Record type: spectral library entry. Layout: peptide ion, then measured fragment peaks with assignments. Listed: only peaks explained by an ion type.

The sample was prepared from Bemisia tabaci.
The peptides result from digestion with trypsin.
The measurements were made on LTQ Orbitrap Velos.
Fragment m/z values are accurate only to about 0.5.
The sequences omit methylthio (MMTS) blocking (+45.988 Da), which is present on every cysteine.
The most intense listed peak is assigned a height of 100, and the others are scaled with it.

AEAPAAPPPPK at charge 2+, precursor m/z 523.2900
173.0 [2] a2
201.1 [8] b2
272.3 [10] b3
388.1 [100] y8^2
422.2 [2] b5-H2O
423.5 [66] y9^2
493.3 [2] b6-H2O
511.2 [26] b6
512.2 [4] b6+i
514.3 [25] precursor-H2O^2
535.3 [29] y5
536.2 [6] y5+i
606.4 [6] y6
705.3 [3] b8
774.4 [38] y8
775.4 [9] y8+i
845.4 [9] y9
846.4 [4] y9+i
How sure: firm

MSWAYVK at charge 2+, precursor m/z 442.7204
147.1 [2] y1
191.1 [13] a2
219.0 [22] b2
246.3 [3] y2
405.3 [5] b3
433.9 [67] precursor-H2O^2
480.3 [20] y4
481.3 [3] y4+i
666.3 [100] y5
667.3 [25] y5+i
735.3 [4] y6-H2O
738.3 [3] b6
753.3 [84] y6
754.3 [22] y6+i
How sure: firm